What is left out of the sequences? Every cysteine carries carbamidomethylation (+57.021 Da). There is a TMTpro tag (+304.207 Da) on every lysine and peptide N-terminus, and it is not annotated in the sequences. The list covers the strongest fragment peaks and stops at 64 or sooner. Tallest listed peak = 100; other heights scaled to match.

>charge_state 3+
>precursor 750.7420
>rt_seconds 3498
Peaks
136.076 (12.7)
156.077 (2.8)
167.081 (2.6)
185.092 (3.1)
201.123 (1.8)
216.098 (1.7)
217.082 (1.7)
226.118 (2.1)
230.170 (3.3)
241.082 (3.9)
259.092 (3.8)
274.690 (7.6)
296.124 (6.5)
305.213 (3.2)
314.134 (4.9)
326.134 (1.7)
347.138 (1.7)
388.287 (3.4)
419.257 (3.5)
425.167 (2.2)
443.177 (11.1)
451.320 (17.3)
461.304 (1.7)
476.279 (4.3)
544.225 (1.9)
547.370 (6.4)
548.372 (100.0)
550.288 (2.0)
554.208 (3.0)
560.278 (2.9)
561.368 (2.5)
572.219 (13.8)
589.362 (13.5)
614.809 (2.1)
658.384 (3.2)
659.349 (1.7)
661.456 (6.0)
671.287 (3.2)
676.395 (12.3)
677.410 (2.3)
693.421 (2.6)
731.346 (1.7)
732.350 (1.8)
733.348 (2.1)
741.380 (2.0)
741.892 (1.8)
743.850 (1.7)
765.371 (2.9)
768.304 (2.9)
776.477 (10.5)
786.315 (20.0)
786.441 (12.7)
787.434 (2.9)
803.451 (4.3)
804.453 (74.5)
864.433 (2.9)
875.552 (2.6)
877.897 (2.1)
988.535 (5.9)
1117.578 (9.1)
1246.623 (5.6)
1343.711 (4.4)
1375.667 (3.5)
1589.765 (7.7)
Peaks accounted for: 167.081 int(PS-H2O); 185.092 int(PS); 201.123 int(LS); 216.098 int(SQ); 217.082 int(SE); 226.118 int(QP); 241.082 int(EE-H2O); 259.092 int(EE); 274.690 y2(2+); 296.124 int(PSE-H2O); 305.213 tag ion; 314.134 int(PSE); 419.257 b1; 443.177 int(PSEE); 451.320 y1; 476.279 b2; 548.372 y2; 561.368 a3; 572.219 int(PSEEE); 589.362 b3; 658.384 b4-H2O; 661.456 y3; 671.287 int(PSEEEV); 676.395 b4; 776.477 y4; 786.441 b5-H2O; 804.453 b5; 875.552 y5; 988.535 b7; 1117.578 b8; 1246.623 b9; 1375.667 b10; 1589.765 b12
What it could be:
1) NGLSQPSEEEVDIPK, probability 0.99
Modified residues: only the fixed ones
Elemental formula: C85[13C]14H162N20[15N]4O34
Error: +0.2 ppm
Bond coverage: 13 of 14

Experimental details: The sample was obtained from Mus musculus. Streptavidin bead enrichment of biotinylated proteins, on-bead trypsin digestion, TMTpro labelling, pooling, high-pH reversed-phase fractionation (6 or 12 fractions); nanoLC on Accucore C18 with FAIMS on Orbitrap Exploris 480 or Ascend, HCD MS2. Experimental condition: extract: streptavidin-enriched biotinylated proteins; fraction: fraction 3. The proteins had been digested by trypsin. Fragmentation technique: HCD.